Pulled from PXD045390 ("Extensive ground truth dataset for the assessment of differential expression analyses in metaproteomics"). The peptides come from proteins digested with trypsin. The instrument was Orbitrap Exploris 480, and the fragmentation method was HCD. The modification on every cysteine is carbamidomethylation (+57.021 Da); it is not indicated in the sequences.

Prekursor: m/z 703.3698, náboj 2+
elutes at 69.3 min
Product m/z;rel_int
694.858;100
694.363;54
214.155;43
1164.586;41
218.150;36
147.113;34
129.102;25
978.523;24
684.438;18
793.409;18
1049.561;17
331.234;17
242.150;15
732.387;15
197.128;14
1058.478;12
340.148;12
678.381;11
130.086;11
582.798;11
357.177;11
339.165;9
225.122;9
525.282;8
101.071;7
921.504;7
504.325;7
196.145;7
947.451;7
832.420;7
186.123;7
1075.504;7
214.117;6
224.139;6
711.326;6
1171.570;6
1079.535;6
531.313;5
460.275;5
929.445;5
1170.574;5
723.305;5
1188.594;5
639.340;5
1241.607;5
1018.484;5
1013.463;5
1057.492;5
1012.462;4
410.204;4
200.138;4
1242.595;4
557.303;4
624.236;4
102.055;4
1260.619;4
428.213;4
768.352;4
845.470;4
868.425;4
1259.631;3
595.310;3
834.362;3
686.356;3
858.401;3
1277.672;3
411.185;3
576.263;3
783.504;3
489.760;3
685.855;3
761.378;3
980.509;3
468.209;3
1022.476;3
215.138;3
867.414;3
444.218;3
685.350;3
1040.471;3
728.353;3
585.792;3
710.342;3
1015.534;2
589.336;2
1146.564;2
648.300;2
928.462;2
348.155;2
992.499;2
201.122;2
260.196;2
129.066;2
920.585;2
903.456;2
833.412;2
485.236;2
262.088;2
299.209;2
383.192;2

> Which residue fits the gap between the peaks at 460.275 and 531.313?
Gap: 71.038 | Match: alanine (A) | Residue mass: 71.037

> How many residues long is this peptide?
Number of residues: 13.

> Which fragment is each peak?
147.113 (y1); 218.150 (y2); 331.234 (y3); 460.275 (y4); 531.313 (y5); 678.381 (y6); 793.409 (y7); 921.504 (y8); 978.523 (y9); 1049.561 (y10); 525.282 (y10^2); 1164.586 (y11); 582.798 (y11^2); 1277.672 (y12); 639.340 (y12^2); 242.150 (b2); 357.177 (b3); 428.213 (b4); 485.236 (b5); 728.353 (b7); 1075.504 (b10); 1188.594 (b11); 1259.631 (b12); 129.102 (y1-H2O); 130.086 (y1-NH3); 200.138 (y2-H2O); 201.122 (y2-NH3); 224.139 (b2-H2O); 225.122 (b2-NH3); 339.165 (b3-H2O); 340.148 (b3-NH3); 410.204 (b4-H2O); 411.185 (b4-NH3); 468.209 (b5-NH3); 710.342 (b7-H2O); 711.326 (b7-NH3); 858.401 (b8-NH3); 1057.492 (b10-H2O); 1058.478 (b10-NH3); 1170.574 (b11-H2O); 1171.570 (b11-NH3); 585.792 (b11-H2O^2); 1241.607 (b12-H2O); 1242.595 (b12-NH3); 101.071 (a1); 214.155 (a2); 694.363 (precursor-H2O^2); 694.858 (precursor-NH3^2); 129.066 (internal AG); 186.123 (internal GK); 348.155 (internal FAE); 102.055 (imm(E))

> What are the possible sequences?
QLDAGKDFAELAK, probability 0.99
Probably mixed in: IERDPSNAEILVTENGGYK/3 at m/z 702.35, with 768.352 (y7); 867.414 (y8); 980.509 (y9); 1012.462 (b9)